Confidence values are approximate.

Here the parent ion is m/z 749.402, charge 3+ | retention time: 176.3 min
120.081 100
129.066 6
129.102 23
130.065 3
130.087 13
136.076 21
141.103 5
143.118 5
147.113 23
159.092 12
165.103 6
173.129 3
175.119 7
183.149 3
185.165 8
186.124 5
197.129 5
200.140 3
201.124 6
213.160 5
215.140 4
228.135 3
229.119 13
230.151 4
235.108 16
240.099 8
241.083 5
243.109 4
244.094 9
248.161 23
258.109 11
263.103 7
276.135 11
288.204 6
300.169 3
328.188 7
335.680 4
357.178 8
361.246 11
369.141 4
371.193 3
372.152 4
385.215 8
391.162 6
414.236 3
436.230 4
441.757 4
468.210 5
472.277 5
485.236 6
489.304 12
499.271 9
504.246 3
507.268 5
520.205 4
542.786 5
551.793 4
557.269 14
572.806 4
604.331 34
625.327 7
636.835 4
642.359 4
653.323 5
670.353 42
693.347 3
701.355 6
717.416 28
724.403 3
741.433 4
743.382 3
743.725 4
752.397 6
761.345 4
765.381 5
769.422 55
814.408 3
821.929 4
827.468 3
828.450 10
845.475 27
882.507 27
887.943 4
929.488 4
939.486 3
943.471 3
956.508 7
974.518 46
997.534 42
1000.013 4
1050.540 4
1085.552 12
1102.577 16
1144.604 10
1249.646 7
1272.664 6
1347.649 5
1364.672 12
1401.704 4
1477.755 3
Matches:
1. (cam)-KNQEIVIDFQEQIDQLTK	possible
2. K(cam)NQEIVIDFQEQIDQLTK	unlikely
Localization is not certain.
Neutral mass: 2245.184 Da
Annotation for the first candidate: 147.113 (y_1), 248.161 (y_2), 361.246 (y_3), 489.304 (y_4), 604.331 (y_5), 717.416 (y_6), 845.475 (y_7), 974.518 (y_8), 1102.577 (y_9), 551.793 (y_9²⁺), 1249.646 (y_10), 625.327 (y_10²⁺), 1364.672 (y_11), 1477.755 (y_12), 186.124 (b_1), 300.169 (b_2), 557.269 (b_4), 670.353 (b_5), 335.680 (b_5²⁺), 769.422 (b_6), 385.215 (b_6²⁺), 882.507 (b_7), 441.757 (b_7²⁺), 997.534 (b_8), 499.271 (b_8²⁺), 1144.604 (b_9), 572.806 (b_9²⁺), 1272.664 (b_10), 636.835 (b_10²⁺), 1401.704 (b_11), 701.355 (b_11²⁺), 765.381 (b_12²⁺), 821.929 (b_13²⁺), 943.471 (b_15²⁺), 1000.013 (b_16²⁺), 1050.540 (b_17²⁺), 129.102 (y_1-H2O), 130.087 (y_1-NH3), 230.151 (y_2-H2O), 472.277 (y_4-NH3), 827.468 (y_7-H2O), 828.450 (y_7-NH3), 414.236 (y_7-H2O²⁺), 956.508 (y_8-H2O), 1085.552 (y_9-NH3), 542.786 (y_9-H2O²⁺), 1347.649 (y_11-NH3), 653.323 (b_5-NH3), 752.397 (b_6-NH3), 642.359 (a_5), 743.725 (precursor-NH3³⁺), 185.165 (internal IV-CO), 197.129 (internal LT-H2O), 201.124 (internal ID-CO), 213.160 (internal IV), 215.140 (internal LT), 229.119 (internal ID), 235.108 (internal DF-CO), 240.099 (internal QE-H2O), 243.109 (internal NQ), 244.094 (internal DQ), 258.109 (internal QE), 263.103 (internal DF), 276.135 (internal FQ), 328.188 (internal VID), 357.178 (internal QID), 371.193 (internal QEI), 372.152 (internal NQE), 391.162 (internal DFQ), 485.236 (internal NQEI), 504.246 (internal IDFQ), 520.205 (internal DFQE), 120.081 (imm. F)

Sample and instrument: Biological source: Bombyx mori. For digestion, trypsin was used. The peptide ions were fragmented by HCD; the mass spectrometer was Q Exactive HF.